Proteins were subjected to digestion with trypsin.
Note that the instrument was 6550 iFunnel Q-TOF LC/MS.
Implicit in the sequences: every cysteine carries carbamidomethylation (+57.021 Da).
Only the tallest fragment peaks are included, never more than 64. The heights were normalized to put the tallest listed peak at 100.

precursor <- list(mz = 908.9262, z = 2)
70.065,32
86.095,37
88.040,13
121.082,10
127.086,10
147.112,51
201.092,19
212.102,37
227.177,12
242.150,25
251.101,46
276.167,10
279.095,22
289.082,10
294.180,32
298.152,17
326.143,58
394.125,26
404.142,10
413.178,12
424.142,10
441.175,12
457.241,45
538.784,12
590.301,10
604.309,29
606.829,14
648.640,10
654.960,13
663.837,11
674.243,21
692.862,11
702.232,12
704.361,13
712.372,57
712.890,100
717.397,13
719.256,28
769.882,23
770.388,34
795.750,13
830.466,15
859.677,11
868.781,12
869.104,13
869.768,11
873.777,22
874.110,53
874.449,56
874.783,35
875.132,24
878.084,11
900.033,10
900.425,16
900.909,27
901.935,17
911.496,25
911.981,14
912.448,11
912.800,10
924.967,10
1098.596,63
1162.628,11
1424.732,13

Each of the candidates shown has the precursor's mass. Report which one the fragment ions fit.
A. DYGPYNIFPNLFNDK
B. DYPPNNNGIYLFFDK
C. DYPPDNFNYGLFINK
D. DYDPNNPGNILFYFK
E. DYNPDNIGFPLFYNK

Answer: D
b and y ions with a match: 4 for A, 3 for B, 3 for C, 14 for D and 7 for E.

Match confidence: high, 99%
Identified fragments: 70.065 = P immonium, 86.095 = L/I immonium, 88.040 = a1, 147.112 = y1, 251.101 = a2, 276.167 = y2-H2O, 279.095 = b2, 294.180 = y2, 326.143 = internal PNN, 394.125 = b3, 457.241 = y3, 604.309 = y4, 606.829 = y10 2+, 663.837 = y11 2+, 702.232 = b6-NH3, 712.372 = y12 2+, 717.397 = y5, 719.256 = b6, 769.882 = y13 2+, 770.388 = y13 2+ isotope, 830.466 = y6, 900.425 = prec-NH3 2+, 1098.596 = y9